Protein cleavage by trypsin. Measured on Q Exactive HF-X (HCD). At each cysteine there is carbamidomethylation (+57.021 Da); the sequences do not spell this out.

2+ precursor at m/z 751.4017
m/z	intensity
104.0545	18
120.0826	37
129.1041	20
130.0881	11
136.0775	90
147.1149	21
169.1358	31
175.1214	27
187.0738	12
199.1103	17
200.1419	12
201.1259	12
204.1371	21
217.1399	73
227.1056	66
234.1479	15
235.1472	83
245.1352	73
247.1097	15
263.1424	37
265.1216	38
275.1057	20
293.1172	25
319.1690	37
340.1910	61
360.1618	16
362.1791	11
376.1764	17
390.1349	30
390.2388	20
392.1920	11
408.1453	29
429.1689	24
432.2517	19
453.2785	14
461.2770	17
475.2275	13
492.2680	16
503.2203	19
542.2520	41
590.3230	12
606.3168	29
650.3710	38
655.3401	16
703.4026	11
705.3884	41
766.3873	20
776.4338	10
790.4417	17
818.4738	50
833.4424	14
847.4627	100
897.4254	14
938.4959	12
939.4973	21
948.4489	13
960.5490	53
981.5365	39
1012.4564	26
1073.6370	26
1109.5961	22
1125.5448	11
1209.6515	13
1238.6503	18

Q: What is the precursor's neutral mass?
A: Mass (neutral) 1500.789 Da, computed as (m/z − 1.00728) × 2.

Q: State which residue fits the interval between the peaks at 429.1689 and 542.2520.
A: The residue matching the gap of 113.0831 is leucine or isoleucine (L/I), residue mass 113.0841.

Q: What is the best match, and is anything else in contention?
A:
1. SDPELIGSIESNIK, confident, 99%

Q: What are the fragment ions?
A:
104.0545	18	unknown
120.0826	37	unknown
129.1041	20	y1-H2O
130.0881	11	y1-NH3
136.0775	90	unknown
147.1149	21	y1
169.1358	31	unknown
175.1214	27	unknown
187.0738	12	unknown
199.1103	17	unknown
200.1419	12	unknown
201.1259	12	unknown
204.1371	21	unknown
217.1399	73	unknown
227.1056	66	unknown
234.1479	15	unknown
235.1472	83	unknown
245.1352	73	unknown
247.1097	15	unknown
263.1424	37	unknown
265.1216	38	unknown
275.1057	20	unknown
293.1172	25	unknown
319.1690	37	unknown
340.1910	61	int(PEL)
360.1618	16	unknown
362.1791	11	unknown
376.1764	17	unknown
390.1349	30	unknown
390.2388	20	unknown
392.1920	11	unknown
408.1453	29	unknown
429.1689	24	b4
432.2517	19	unknown
453.2785	14	int(PELI)
461.2770	17	y4
475.2275	13	unknown
492.2680	16	unknown
503.2203	19	unknown
542.2520	41	b5
590.3230	12	y5
606.3168	29	unknown
650.3710	38	y12^2+
655.3401	16	b6
703.4026	11	y6
705.3884	41	unknown
766.3873	20	unknown
776.4338	10	unknown
790.4417	17	y7
818.4738	50	unknown
833.4424	14	unknown
847.4627	100	y8
897.4254	14	unknown
938.4959	12	unknown
939.4973	21	unknown
948.4489	13	unknown
960.5490	53	y9
981.5365	39	unknown
1012.4564	26	unknown
1073.6370	26	y10
1109.5961	22	unknown
1125.5448	11	unknown
1209.6515	13	unknown
1238.6503	18	unknown